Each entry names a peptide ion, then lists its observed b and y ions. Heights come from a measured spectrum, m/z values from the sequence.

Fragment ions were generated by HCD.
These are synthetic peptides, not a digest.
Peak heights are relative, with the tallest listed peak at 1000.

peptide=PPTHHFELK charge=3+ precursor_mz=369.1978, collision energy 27
147.11  375 [y1]
260.20  372 [y2]
285.64  156 [b5(2+)]
296.16  38 [b3]
337.19  365 [y5(2+)]
359.18  134 [b6(2+)]
389.24  54 [y3]
405.72  290 [y6(2+)]
423.70  402 [b7(2+)]
433.22  278 [b4]
456.24  227 [y7(2+)]
480.24  63 [b8(2+)]
504.77  1000 [y8(2+)]
536.31  275 [y4]
570.28  66 [b5]
673.37  265 [y5]
810.43  162 [y6]
846.39  58 [b7]
911.47  89 [y7]

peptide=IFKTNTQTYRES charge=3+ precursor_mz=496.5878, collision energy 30
106.05  204 [y1]
261.16  132 [b2]
328.16  37 [y5(2+)]
353.20  56 [b6(2+)]
389.25  14 [b3]
391.19  133 [y3]
392.19  22 [y6(2+)]
490.30  28 [b4]
550.25  34 [y9(2+)]
554.26  419 [y4]
604.35  46 [b5]
614.30  704 [y10(2+)]
655.30  1000 [y5]
687.84  895 [y11(2+)]
705.39  64 [b6]
783.36  170 [y6]
884.41  85 [y7]
998.45  107 [y8]
1099.50  295 [y9]

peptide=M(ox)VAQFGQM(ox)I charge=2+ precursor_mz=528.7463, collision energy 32
132.10  1000 [y1]
247.11  785 [b2]
279.14  889 [y2]
318.15  795 [b3]
407.20  350 [y3]
446.21  672 [b4]
593.28  500 [b5]
611.29  122 [y5]
650.30  326 [b6]
778.36  583 [b7]

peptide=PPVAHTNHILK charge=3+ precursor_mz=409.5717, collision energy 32
147.11  1000 [y1]
195.11  48 [b2]
251.64  194 [b5(2+)]
255.67  36 [y4(2+)]
260.20  632 [y2]
294.18  141 [b3]
363.22  61 [y6(2+)]
373.28  169 [y3]
427.72  952 [b8(2+)]
431.75  202 [y7(2+)]
467.27  299 [y8(2+)]
484.26  113 [b9(2+)]
502.28  135 [b5]
510.34  155 [y4]
516.80  147 [y9(2+)]
565.33  432 [y10(2+)]
624.38  169 [y5]
717.37  299 [b7]
725.43  401 [y6]
854.43  335 [b8]
862.49  226 [y7]
933.53  452 [y8]
1032.59  71 [y9]

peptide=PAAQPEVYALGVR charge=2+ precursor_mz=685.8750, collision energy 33
169.10  358 [b2]
175.12  68 [y1]
240.13  390 [b3]
274.19  10 [y2]
331.21  40 [y3]
368.19  342 [b4]
444.29  22 [y4]
465.25  10 [b5]
502.28  96 [y9(2+)]
515.33  54 [y5]
566.31  7 [y10(2+)]
594.29  7 [b6]
678.39  108 [y6]
693.36  11 [b7]
777.46  80 [y7]
906.50  54 [y8]
1003.56  1000 [y9]
1131.62  71 [y10]
1202.65  110 [y11]
1273.69  47 [y12]

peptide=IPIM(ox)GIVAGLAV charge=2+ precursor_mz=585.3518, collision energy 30
118.09  191 [y1]
189.12  419 [y2]
211.14  29 [b2]
528.29  116 [b5]
641.37  89 [b6]
740.44  158 [b7]
811.47  74 [b8]
868.50  1000 [b9]
981.58  313 [b10]
1052.62  60 [b11]

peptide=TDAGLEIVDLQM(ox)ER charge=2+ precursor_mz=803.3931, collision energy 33
175.12  302 [y1]
217.08  1000 [b2]
288.12  328 [b3]
304.16  132 [y2]
345.14  826 [b4]
451.20  183 [y3]
453.72  9 [y7(2+)]
458.22  384 [b5]
510.26  8 [y8(2+)]
579.26  238 [y4]
587.27  316 [b6]
692.34  400 [y5]
700.35  76 [b7]
799.42  10 [b8]
807.37  559 [y6]
906.43  716 [y7]
914.45  9 [b9]
1019.52  464 [y8]
1148.56  485 [y9]
1261.65  72 [y10]
1318.67  109 [y11]
1389.70  33 [y12]
1504.73  4 [y13]

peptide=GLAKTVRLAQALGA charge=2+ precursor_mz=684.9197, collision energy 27
147.08  51 [y2]
171.11  126 [b2]
242.15  155 [b3]
260.16  107 [y3]
331.20  35 [y4]
370.24  40 [b4]
459.26  81 [y5]
471.29  38 [b5]
519.82  162 [b10(2+)]
555.34  1000 [b11(2+)]
564.35  98 [y11(2+)]
570.36  27 [b6]
599.87  64 [y12(2+)]
611.89  942 [b12(2+)]
640.40  331 [b13(2+)]
656.41  48 [y13(2+)]
726.46  43 [b7]
799.48  46 [y8]
839.55  52 [b8]
898.55  87 [y9]
910.58  151 [b9]
999.59  252 [y10]
1038.64  116 [b10]
1109.68  139 [b11]
1127.69  52 [y11]

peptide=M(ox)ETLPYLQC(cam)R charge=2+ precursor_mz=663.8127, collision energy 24
175.12  9 [y1]
277.09  200 [b2]
335.15  30 [y2]
378.13  185 [b3]
418.71  65 [y6(2+)]
463.21  95 [y3]
475.25  13 [y7(2+)]
491.22  105 [b4]
576.29  39 [y4]
588.27  3 [b5]
739.36  40 [y5]
751.33  10 [b6]
836.41  1000 [y6]
864.42  9 [b7]
949.49  150 [y7]
992.48  10 [b8]
1050.54  155 [y8]
1152.51  4 [b9]
1179.58  12 [y9]

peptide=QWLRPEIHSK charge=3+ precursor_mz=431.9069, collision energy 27
147.11  198 [y1]
186.11  42 [y3(2+)]
234.14  174 [y2]
242.65  57 [y4(2+)]
355.70  142 [y6(2+)]
371.20  115 [y3]
433.75  1000 [y7(2+)]
484.29  67 [y4]
490.29  880 [y8(2+)]
530.79  51 [b8(2+)]
574.30  341 [b9(2+)]
583.33  263 [y9(2+)]
584.33  55 [b4]
710.38  259 [y6]

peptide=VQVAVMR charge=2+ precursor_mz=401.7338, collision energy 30
175.12  152 [y1]
228.13  350 [b2]
238.64  7 [y4(2+)]
306.16  87 [y2]
327.20  24 [b3]
405.23  77 [y3]
476.26  420 [y4]
575.33  1000 [y5]
703.39  150 [y6]

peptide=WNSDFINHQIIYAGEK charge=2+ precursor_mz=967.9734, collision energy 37
147.11  916 [y1]
301.13  323 [b2]
333.18  1000 [y3]
404.21  722 [y4]
567.28  871 [y5]
680.36  497 [y6]
793.45  310 [y7]
1014.44  309 [b8]
1142.50  252 [b9]
1172.61  311 [y10]
1255.59  237 [b10]
1368.67  139 [b11]